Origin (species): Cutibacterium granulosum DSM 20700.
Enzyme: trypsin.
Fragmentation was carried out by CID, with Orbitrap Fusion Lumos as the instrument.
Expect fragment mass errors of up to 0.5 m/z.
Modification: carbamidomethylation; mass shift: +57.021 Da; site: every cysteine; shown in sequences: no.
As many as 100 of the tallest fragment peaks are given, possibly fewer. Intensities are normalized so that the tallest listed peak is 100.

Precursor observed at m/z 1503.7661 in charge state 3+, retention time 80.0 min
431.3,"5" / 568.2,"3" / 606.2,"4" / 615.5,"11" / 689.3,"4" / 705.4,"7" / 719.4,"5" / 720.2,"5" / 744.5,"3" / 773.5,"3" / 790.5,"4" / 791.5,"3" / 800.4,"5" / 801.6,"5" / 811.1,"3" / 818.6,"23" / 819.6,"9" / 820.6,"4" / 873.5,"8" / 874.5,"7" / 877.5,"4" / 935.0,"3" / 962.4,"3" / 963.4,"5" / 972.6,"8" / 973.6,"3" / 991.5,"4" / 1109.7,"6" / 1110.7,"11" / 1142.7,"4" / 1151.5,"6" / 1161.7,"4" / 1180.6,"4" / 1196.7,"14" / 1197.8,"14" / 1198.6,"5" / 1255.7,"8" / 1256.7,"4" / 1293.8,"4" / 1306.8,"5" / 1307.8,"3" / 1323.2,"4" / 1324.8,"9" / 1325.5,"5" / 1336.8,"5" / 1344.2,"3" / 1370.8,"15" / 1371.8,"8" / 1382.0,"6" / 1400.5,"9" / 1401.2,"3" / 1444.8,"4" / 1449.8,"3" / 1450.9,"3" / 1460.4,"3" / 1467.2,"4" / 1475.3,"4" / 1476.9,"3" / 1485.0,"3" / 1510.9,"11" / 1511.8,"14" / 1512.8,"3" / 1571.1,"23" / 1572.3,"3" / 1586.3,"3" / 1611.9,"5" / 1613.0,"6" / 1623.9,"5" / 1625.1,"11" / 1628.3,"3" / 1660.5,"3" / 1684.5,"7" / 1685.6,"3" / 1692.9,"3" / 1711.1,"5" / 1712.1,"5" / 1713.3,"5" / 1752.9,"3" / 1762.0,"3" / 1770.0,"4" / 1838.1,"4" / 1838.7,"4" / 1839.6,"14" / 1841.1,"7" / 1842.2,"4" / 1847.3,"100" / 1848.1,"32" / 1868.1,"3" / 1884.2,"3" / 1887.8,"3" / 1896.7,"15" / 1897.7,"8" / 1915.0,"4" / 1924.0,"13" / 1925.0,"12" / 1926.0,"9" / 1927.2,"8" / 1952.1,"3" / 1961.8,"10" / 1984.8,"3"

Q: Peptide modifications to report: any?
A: No, there is none to report.

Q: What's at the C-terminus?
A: Arginine (R).

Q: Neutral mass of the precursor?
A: First m/z − 1.00728, then × 3: 4508.276 Da.

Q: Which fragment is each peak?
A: 431.3 -> y4, 615.5 -> y6, 744.5 -> y7, 873.5 -> y8, 972.6 -> y9, 1109.7 -> y10, 1196.7 -> y11, 1324.8 -> y12, 1510.9 -> y13, 1623.9 -> y14, 1752.9 -> y15, 1924.0 -> y17, 1161.7 -> y20(2+), 1400.5 -> y24(2+), 1449.8 -> y25(2+), 1684.5 -> y29(2+), 719.4 -> b6, 818.6 -> b7, 1142.7 -> b10, 1255.7 -> b11, 1370.8 -> b12, 1611.9 -> b14, 1711.1 -> b15, 1293.8 -> b22(2+), 1306.8 -> y12-H2O, 819.6 -> b7 M+1, 973.6 -> y9 M+1, 1256.7 -> b11 M+1, 1307.8 -> y12-H2O M+1, 1371.8 -> b12 M+1, 1613.0 -> b14 M+1, 1712.1 -> b15 M+1, 1925.0 -> y17 M+1

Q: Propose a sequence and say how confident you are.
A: IHEPLEVPNLLDLQVESFNWLVGNEIWQSHVEEALAQGR (high)

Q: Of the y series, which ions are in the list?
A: y4, y6, y7, y8, y9, y10, y11, y12, y13, y14, y15, y17, y20, y24, y25 and y29.

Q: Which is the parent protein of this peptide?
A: DNA-directed RNA polymerase subunit beta (rpoB, U1GE03), residues 26 to 64.

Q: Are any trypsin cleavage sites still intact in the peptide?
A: Missed sites: 0.